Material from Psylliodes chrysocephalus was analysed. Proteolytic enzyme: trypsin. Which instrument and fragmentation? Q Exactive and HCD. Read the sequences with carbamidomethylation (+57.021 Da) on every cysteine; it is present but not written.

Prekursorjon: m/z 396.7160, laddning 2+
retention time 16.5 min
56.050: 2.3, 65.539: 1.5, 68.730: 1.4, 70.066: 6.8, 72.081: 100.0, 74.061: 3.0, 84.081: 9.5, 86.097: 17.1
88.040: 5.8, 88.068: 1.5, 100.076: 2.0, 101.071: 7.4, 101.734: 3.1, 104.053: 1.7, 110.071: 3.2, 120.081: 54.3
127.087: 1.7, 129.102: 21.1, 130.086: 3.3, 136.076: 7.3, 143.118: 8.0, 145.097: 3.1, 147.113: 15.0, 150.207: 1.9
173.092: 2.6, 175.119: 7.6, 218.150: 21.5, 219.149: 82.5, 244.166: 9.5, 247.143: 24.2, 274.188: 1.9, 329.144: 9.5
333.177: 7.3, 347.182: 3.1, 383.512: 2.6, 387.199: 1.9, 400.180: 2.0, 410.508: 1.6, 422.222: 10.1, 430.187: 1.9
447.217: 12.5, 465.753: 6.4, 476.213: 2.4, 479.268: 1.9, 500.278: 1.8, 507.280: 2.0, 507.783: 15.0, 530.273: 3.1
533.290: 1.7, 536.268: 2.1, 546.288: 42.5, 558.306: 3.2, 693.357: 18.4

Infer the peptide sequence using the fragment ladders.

Taking the precursor at m/z 396.7160 with its charge of 2+, we get a neutral mass of 791.417 Da.

y ladder from the C-terminus, baseline water + proton = 19.018:
y1 147.113: +128.095 = K
y2 218.150: +71.037 = A
y3 333.177: +115.027 = D
y4 447.217: +114.040 = N
y5 546.288: +99.071 = V
y6 693.357: +147.069 = F
Mass difference, last y ion to MH+: 99.07 = V

The peptide matched here is VFVNDAK; its mass is calculated as 791.418 Da.

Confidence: 99%
Identified fragments: 72.081 = immonium V; 84.081 = immonium K-NH3; 88.040 = immonium D; 120.081 = immonium F; 129.102 = y1-H2O; 130.086 = y1-NH3; 147.113 = y1; 218.150 = y2; 219.149 = a2; 247.143 = b2; 329.144 = int(VND); 333.177 = y3; 347.182 = y6++; 400.180 = int(VNDA); 447.217 = y4; 476.213 = int(FVND); 546.288 = y5; 693.357 = y6